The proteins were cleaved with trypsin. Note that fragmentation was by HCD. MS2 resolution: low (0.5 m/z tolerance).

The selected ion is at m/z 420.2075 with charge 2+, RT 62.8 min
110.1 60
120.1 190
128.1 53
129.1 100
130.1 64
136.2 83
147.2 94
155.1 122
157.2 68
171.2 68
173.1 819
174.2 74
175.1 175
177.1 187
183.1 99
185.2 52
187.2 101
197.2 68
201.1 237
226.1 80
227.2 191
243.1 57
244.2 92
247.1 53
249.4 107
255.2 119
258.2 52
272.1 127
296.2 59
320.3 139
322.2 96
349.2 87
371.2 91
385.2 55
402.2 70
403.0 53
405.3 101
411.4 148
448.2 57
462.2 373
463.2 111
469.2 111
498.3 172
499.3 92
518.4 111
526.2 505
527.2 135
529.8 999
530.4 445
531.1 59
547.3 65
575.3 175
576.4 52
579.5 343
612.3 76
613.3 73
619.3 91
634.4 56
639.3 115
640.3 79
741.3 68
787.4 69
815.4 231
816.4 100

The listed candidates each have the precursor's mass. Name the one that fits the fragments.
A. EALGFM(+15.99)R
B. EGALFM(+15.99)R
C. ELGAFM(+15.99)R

It is A, EALGFM(+15.99)R. Per candidate, the matched b and y ions number 9 for A, 7 for B and 6 for C.

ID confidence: 0.99
Fragment assignments: 120.1 (imm(F)), 157.2 (y1-H2O), 173.1 (a2), 175.1 (y1), 183.1 (b2-H2O), 201.1 (b2), 296.2 (b3-H2O), 320.3 (y5++), 322.2 (y2), 371.2 (b4), 411.4 (precursor-H2O++), 469.2 (y3), 518.4 (b5), 526.2 (y4), 527.2 (y4 isotope), 639.3 (y5)